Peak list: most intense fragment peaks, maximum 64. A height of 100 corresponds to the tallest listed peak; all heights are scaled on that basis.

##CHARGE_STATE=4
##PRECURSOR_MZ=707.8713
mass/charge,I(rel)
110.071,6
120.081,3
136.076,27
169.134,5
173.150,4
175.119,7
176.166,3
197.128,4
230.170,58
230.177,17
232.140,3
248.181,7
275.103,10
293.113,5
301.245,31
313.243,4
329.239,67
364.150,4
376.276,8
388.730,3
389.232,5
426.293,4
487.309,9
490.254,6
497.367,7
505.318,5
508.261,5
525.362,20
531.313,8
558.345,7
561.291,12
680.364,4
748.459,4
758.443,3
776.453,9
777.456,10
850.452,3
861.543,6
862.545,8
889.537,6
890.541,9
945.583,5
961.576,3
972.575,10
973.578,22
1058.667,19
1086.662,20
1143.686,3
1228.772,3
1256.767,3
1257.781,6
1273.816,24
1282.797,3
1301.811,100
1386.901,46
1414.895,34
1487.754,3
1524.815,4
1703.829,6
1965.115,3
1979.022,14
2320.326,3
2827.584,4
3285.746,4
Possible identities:
#1 [+42.0106]-SYAEK[+229.1629]PDEITK[+229.1629]DEWMEK[+229.1629], good, 90%
PTMs: acetylation on the N-terminus, a TMT 6/10/11-plex tag on K5, a TMT 6/10/11-plex tag on K11 and a TMT 6/10/11-plex tag on K17; Formula: C118[13C]12H201N24[15N]3O40S; Calculated mass: 2827.4558 Da; Precursor error: +0.1 ppm; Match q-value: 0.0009; Source protein: Glucose-induced degradation protein 8 homolog (GID8, Q9NWU2); Order not fixed by the main ion series: S1-Y2, E4-K5, P6-I9, T10-M15
Peak assignments: tag ion (230.170), imm Y (136.076), y12 (1979.022), b2-H2O (275.103), y2-H2O (487.309), y1 (376.276), b2 (293.113), y2 (505.318), y8 (1524.815), b3 (364.150), b5 (850.452)

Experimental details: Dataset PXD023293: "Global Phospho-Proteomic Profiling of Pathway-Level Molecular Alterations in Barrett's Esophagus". Source organism: Homo sapiens. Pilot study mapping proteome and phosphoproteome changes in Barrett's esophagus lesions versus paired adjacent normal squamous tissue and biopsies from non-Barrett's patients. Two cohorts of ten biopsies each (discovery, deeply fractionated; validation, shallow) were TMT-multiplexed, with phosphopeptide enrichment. Cleaved with trypsin. Instrument | Q Exactive HF-X. Fragment m/z values are singly charged equivalents where a charge could be assigned, and as recorded otherwise.